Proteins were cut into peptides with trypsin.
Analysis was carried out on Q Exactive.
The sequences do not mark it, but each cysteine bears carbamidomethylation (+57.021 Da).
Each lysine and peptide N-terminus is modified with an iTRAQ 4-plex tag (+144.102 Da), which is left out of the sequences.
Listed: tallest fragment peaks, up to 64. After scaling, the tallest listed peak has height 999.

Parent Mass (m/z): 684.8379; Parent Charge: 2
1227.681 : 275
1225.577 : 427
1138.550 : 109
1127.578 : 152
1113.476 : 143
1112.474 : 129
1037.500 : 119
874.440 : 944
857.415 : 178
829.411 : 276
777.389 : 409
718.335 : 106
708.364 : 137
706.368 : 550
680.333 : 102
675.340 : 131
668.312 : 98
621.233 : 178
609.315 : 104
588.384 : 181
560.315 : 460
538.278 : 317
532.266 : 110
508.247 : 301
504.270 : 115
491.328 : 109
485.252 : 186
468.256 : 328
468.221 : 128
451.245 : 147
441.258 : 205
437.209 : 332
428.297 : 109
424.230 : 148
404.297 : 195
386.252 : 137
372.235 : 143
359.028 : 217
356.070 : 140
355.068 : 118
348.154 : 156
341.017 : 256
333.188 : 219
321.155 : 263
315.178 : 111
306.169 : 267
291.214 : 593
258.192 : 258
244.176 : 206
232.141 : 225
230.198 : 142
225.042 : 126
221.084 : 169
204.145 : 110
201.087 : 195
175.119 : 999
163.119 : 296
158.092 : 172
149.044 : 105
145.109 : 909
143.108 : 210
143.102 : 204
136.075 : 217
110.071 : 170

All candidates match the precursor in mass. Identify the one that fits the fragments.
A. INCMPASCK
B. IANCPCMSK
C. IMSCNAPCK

Choose A, INCMPASCK.

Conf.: very strong
Fragment ions: y1 = 291.214, y2 = 451.245, y3 = 538.278, y4 = 609.315, y5 = 706.368, b1 = 258.192, b2 = 372.235, b3 = 532.266, a1 = 230.198, a3 = 504.270, whole tag = 145.109